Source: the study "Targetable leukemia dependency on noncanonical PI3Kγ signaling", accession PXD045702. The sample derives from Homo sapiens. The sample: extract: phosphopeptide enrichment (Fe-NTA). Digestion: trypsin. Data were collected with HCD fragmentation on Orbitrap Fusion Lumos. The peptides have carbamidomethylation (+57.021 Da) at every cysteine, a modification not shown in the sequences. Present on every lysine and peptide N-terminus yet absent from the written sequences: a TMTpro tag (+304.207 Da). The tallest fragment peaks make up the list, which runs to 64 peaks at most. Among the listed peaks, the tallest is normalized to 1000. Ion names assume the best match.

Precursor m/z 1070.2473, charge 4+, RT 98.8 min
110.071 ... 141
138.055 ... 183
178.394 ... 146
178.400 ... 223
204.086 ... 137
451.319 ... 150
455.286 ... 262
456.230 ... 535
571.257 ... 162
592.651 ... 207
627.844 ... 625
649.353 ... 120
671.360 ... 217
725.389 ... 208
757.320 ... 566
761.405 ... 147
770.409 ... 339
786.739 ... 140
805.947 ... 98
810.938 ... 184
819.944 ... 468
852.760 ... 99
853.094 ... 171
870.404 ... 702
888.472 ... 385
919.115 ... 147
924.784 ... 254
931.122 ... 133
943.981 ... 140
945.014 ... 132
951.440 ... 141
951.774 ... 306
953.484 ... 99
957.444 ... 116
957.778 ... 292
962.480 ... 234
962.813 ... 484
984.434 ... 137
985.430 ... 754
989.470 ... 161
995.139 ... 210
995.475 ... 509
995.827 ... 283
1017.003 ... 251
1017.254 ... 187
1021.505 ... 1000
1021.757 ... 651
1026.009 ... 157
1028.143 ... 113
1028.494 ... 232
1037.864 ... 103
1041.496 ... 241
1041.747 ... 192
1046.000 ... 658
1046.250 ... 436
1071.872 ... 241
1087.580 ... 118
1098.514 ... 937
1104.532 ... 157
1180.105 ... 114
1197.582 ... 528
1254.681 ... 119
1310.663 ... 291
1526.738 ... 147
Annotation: 110.071: immonium H; 455.286: b3^2; 456.230: y4; 571.257: y5; 592.651: b11^3; 627.844: b6^2; 649.353: b13^3; 671.360: b7^2; 725.389: b15^3; 757.320: y7; 761.405: b9-H2O^2; 770.409: b9^2; 810.938: b10-H2O^2; 819.944: b10^2; 870.404: y8; 888.472: b11^2; 945.014: b12^2; 985.430: y9; 1087.580: b15^2; 1098.514: y10; 1197.582: y11; 1254.681: b6; 1310.663: y12; 1526.738: y14
Peptide: GKDETDSPTVHLGLDS[Phospho]DS[Phospho]ESELVIDLGEDHSGR
Posterior probability: 80%
Could also be: GKDETDSPTVHLGLDSDS[Phospho]ES[Phospho]ELVIDLGEDHSGR (10%); GKDETDSPTVHLGLDS[Phospho]DSES[Phospho]ELVIDLGEDHSGR (10%)
Positional isomers that this scan does not fully resolve.
Protein's organism: Homo sapiens